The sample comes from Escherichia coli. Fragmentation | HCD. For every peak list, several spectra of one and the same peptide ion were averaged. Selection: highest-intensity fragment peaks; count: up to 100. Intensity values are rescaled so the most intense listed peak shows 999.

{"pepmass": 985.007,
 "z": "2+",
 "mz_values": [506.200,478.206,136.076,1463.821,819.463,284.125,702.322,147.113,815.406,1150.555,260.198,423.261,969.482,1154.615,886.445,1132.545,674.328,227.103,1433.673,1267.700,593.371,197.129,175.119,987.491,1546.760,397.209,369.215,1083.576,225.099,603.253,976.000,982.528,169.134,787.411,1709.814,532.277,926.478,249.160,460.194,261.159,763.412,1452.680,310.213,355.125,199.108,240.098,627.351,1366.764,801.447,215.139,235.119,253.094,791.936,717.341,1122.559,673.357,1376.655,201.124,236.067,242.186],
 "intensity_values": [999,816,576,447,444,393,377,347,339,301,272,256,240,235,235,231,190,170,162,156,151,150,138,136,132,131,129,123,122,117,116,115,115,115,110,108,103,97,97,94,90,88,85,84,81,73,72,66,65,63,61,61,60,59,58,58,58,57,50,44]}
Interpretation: Q(-17.03)AADHPVIATYPEGLYLK - confident
PTMs: cyclisation to pyroglutamate on Q1
Chemical formula: C92H137N21O27
Matched intensity: 88%
Cleavages seen: 12 of 17
Residues whose order the peaks leave open: Q1-H5, P12-E13
What each peak is:
- b5, 506.200
- a5, 478.206
- immonium Y, 136.076
- y13, 1463.821
- y7, 819.463
- internal PEG, 284.125
- b7, 702.322
- y1, 147.113
- b8, 815.406
- b11, 1150.555
- y2, 260.198
- y3, 423.261
- b10-H2O, 969.482
- y10, 1154.615
- b9, 886.445
- b11-H2O, 1132.545
- a7, 674.328
- internal PE, 227.103
- b14, 1433.673
- y11, 1267.700
- y5, 593.371
- internal PV, 197.129
- b10, 987.491
- b15, 1546.760
- internal PEGL, 397.209
- y9, 1083.576
- internal DH-CO, 225.099
- b6, 603.253
- prec-H2O++, 976.000
- y8, 982.528
- internal PV-CO, 169.134
- a8, 787.411
- b16, 1709.814
- internal PVI, 310.213
- internal PE-CO, 199.108
- y12, 1366.764
- y7-H2O, 801.447
- internal HP, 235.119
- internal DH, 253.094
- y14-H2O++, 791.936
- b14++, 717.341
- a11, 1122.559
- internal PEGLYL, 673.357
- b13, 1376.655
- y2-H2O, 242.186